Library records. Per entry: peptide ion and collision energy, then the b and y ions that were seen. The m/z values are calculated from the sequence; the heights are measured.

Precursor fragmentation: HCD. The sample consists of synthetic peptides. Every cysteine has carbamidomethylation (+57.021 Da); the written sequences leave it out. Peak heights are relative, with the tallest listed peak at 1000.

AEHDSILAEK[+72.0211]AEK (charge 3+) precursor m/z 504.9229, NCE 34
[147.113,204] <y1>
[201.087,75] <b2>
[270.606,9] <b5 2+>
[274.158,7] <y4 2+>
[276.155,112] <y2>
[327.148,9] <b6 2+>
[338.146,95] <b3>
[347.193,239] <y3>
[374.198,27] <y6 2+>
[430.740,13] <y7 2+>
[453.173,197] <b4>
[487.282,24] <y8 2+>
[540.205,454] <b5>
[547.309,358] <y4>
[588.311,35] <y10 2+>
[653.289,428] <b6>
[676.351,383] <y5>
[747.388,1000] <y6>
[766.373,137] <b7>
[837.410,43] <b8>
[860.472,164] <y7>
[966.453,28] <b9>

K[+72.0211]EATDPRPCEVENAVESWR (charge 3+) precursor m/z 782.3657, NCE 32
[175.119,758] <y1>
[201.105,16] <b3 2+>
[330.166,1000] <b2>
[401.203,748] <b3>
[431.214,33] <y7 2+>
[435.719,44] <b7 2+>
[448.230,182] <y3>
[484.246,74] <b8 2+>
[502.251,84] <b4>
[577.273,105] <y4>
[617.278,558] <b5>
[628.782,84] <b10 2+>
[676.341,271] <y5>
[747.378,157] <y6>
[861.421,293] <y7>
[884.912,349] <b15 2+>
[967.484,44] <b8>
[990.464,163] <y8>
[1008.466,53] <y17 2+>
[1089.532,35] <y9>

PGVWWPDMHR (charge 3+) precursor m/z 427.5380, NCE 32
[155.081,292] <b2>
[156.593,24] <y2 2+>
[175.119,355] <y1>
[222.113,138] <y3 2+>
[254.150,428] <b3>
[279.626,15] <y4 2+>
[312.178,145] <y2>
[328.153,376] <y5 2+>
[421.192,45] <y6 2+>
[440.229,144] <b4>
[443.218,571] <y3>
[558.245,365] <y4>
[592.277,3] <y9 2+>
[626.309,124] <b5>
[655.298,1000] <y5>
[838.388,16] <b7>
[841.377,47] <y6>
[1027.457,31] <y7>